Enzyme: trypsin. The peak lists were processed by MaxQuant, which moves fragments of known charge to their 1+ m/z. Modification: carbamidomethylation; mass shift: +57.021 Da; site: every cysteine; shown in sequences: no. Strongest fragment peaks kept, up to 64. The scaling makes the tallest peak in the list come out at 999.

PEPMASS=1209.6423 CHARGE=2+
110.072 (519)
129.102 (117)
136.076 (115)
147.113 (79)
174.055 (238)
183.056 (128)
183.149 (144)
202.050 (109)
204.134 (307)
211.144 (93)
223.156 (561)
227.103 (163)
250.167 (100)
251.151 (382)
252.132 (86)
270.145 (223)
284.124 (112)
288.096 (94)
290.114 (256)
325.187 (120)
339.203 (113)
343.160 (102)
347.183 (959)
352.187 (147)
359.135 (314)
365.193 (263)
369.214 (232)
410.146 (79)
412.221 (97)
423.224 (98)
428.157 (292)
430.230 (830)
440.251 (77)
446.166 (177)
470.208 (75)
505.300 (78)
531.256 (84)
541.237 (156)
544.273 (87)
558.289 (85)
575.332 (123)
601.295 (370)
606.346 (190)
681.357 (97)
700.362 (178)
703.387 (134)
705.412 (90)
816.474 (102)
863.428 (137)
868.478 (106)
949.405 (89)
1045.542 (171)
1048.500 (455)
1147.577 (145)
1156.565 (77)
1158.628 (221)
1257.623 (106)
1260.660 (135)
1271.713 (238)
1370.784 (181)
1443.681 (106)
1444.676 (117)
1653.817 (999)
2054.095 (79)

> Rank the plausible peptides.
HINPIQLNDILVGQYVGNPEGK [confident, 99%]

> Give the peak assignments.
110.072 = imm. H, 129.102 = y1-H2O+, 136.076 = imm. Y, 147.113 = y1+, 183.149 = PI-CO internal, 204.134 = y2+, 211.144 = PI internal, 223.156 = a2+, 227.103 = PE internal, 251.151 = b2+, 284.124 = PEG internal, 325.187 = INP internal, 339.203 = PIQ internal, 343.160 = LND internal, 347.183 = b3-H2O+, 365.193 = b3+, 412.221 = y4-H2O+, 430.230 = y4+, 544.273 = y5+, 575.332 = b5+, 601.295 = y6+, 681.357 = PIQLND internal, 700.362 = y7+, 703.387 = b6+, 816.474 = b7+, 863.428 = y8+, 1045.542 = b9+, 1048.500 = y10+, 1147.577 = y11+, 1158.628 = b10+, 1260.660 = y12+, 1271.713 = b11+, 1370.784 = b12+, 2054.095 = y19+

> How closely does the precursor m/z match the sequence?
Calculated m/z: 1209.6424; error: -0.1 ppm.

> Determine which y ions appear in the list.
y1, y2, y4, y5, y6, y7, y8, y10, y11, y12 and y19.